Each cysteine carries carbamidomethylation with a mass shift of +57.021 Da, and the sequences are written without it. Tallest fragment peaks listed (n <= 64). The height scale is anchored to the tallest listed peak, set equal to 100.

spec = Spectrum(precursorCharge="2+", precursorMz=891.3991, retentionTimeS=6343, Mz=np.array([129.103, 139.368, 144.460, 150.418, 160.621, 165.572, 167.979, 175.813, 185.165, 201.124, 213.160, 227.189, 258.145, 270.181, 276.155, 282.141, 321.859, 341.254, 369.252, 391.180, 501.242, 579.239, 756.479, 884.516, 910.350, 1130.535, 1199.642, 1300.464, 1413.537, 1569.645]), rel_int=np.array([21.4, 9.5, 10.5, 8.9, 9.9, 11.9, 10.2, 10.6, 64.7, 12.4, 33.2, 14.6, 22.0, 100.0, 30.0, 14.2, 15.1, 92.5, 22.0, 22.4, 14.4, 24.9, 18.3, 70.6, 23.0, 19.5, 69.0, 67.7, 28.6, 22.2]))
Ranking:
#1 LVGVLNM[Oxidation]EDESGMDEK (prob. 99%)
Elemental formula: C72H120N18O30S2 | Precursor error: -1.3 ppm | Intensity explained: 64% | Backbone bonds with an ion: 8 of 15 | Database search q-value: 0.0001 | Protein: Inorganic pyrophosphatase (ppa, P56153) | Protein positions: 88-103 | Measured neutral mass: 1780.784 Da | Order not fixed by the main ion series: L1-V2, N6-E8, D9-S11, G12-M13, E15-K16
Peak assignments: 270.18 (b3), 341.25 (a4), 1300.46 (y11), 185.17 (a2), 213.16 (b2), 276.16 (y2), 1413.54 (y12), 579.24 (y5), 910.35 (y8), 391.18 (y3), 1569.65 (y14), 369.25 (b4), 258.15 (y2-H2O), 129.10 (y1-H2O)

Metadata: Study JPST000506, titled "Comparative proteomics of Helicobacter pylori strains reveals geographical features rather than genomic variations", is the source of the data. Proteins were digested with trypsin.